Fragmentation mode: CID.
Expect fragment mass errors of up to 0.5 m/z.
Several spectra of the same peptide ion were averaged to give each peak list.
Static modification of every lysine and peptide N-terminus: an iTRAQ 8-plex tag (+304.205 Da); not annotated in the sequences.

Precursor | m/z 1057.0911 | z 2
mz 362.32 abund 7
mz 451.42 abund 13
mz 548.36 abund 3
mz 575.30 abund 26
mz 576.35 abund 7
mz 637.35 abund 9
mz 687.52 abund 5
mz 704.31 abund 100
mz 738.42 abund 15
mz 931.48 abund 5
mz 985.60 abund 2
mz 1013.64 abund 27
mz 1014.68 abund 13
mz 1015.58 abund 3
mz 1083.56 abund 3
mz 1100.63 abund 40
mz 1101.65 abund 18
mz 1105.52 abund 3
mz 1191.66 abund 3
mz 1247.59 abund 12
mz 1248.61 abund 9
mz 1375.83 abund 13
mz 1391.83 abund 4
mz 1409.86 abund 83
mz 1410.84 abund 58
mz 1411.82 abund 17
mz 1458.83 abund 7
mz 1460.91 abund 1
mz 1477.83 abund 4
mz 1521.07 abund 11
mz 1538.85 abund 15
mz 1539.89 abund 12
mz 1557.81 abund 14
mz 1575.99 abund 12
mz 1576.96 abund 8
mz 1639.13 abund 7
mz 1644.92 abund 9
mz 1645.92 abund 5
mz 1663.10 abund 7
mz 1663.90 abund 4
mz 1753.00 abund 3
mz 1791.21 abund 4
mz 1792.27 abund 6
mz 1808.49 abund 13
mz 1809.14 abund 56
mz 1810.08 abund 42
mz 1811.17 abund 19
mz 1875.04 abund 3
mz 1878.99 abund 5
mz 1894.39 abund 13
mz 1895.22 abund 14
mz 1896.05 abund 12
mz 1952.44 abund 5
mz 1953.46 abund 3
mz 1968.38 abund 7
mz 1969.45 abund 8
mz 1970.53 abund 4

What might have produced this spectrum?
* GNVEPEAVFQTVSK (secure)

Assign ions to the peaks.
  362.32 b1
  451.42 y1
  575.30 b3
  576.35 b3 isotope
  637.35 y3
  687.52 b4-NH3
  704.31 b4
  738.42 y4
  1013.64 y6
  1014.68 y6 isotope
  1083.56 b8-NH3
  1100.63 b8
  1101.65 b8 isotope
  1247.59 b9
  1248.61 b9 isotope
  1375.83 b10
  1391.83 y10-H2O
  1409.86 y10
  1410.84 y10 isotope
  1458.83 b11-H2O
  1538.85 y11
  1539.89 y11 isotope
  1557.81 b12-H2O
  1575.99 b12
  1576.96 b12 isotope
  1644.92 b13-H2O
  1663.10 b13
  1663.90 b13 isotope